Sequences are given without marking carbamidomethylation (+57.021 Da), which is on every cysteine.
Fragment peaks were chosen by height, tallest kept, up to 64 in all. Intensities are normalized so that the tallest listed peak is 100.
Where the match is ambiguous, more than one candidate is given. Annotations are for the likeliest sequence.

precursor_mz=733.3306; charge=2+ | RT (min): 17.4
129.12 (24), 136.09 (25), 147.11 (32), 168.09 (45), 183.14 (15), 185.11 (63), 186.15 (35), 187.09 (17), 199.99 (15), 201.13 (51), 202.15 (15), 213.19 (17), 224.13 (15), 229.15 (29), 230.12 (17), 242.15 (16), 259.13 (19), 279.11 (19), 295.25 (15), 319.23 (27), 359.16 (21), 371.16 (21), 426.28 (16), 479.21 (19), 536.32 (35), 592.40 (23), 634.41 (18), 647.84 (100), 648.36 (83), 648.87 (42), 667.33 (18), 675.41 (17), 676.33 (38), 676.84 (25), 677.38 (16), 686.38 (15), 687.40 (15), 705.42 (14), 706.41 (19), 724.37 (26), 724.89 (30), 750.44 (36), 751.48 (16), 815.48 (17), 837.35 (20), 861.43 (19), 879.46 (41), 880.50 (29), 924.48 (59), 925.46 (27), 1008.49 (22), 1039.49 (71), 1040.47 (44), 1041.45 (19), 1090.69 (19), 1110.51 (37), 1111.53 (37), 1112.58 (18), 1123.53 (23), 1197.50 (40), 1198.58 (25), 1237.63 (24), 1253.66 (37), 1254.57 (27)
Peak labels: 201.13 -> a2, 879.46 -> y7, 750.44 -> y6, 536.32 -> y4, 229.15 -> b2, 880.50 -> y7+i, 724.37 -> precursor-H2O^2, 1237.63 -> y10, 1123.53 -> y9, 1008.49 -> y8, 861.43 -> y7-H2O, 751.48 -> y6+i
Proposed sequence: DLNDEETIDM(ox)VR
Certainty: near certain
Monoisotopic mass: 1464.6402 Da; Error: +4.4 ppm; Explained intensity: 19%; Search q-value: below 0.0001; Species: Nitrosopumilus maritimus; Precursor neutral mass: 1464.647 Da; Order not shown by the fragments: D1-L2, T7-I8, D9-R12

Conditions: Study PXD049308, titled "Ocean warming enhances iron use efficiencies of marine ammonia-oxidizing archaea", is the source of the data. The sample under study is from Nitrosopumilus maritimus SCM1. Recorded for this sample: strain: SCM1; material: whole cells; medium: trace metal clean medium with 1 mM ammonia. Protein cleavage by trypsin. MS instrument: Orbitrap Fusion. The fragment scans are low resolution (about ±0.5 m/z).